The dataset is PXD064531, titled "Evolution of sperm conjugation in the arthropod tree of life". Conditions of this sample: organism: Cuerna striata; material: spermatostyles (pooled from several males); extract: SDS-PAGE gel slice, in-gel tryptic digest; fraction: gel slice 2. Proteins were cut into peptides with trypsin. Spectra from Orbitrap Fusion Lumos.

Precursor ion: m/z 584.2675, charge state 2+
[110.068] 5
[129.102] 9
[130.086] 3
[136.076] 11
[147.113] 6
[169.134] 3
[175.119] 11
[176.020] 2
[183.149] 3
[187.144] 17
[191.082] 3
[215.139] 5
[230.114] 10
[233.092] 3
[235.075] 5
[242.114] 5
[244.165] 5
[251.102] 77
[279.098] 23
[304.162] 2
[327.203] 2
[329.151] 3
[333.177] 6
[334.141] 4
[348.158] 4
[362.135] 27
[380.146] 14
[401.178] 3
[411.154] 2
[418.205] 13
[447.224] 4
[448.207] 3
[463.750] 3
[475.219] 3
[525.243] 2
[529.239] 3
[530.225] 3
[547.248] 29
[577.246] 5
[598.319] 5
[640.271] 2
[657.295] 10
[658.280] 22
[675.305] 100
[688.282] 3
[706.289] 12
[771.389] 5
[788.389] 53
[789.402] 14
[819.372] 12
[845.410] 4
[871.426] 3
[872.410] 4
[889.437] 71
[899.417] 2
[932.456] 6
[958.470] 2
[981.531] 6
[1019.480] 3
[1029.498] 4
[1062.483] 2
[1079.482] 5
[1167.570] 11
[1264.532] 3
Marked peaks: {"Imm-Y": 136.076, "y1": 175.119, "internal TI-CO": 187.144, "internal TI": 215.139, "a2": 251.102, "b2": 279.098, "y2": 304.162, "y5-H2O(2+)": 329.151, "b3-H2O": 362.135, "b3": 380.146, "y3-NH3": 401.178, "y3": 418.205, "b4-H2O": 475.219, "y4-H2O": 529.239, "y4-NH3": 530.225, "y4": 547.248, "y5-H2O": 657.295, "y5-NH3": 658.280, "y5": 675.305, "y6": 788.389, "y7-H2O": 871.426, "y7-NH3": 872.410, "y7": 889.437}
Best match: DYTIQENER
Probability: 99%
PTMs: none
Precursor error: +0.1 ppm
Intensity explained: 72%
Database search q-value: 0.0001
Neutral mass: 1166.520 Da
Order not shown by the fragments: D1-Y2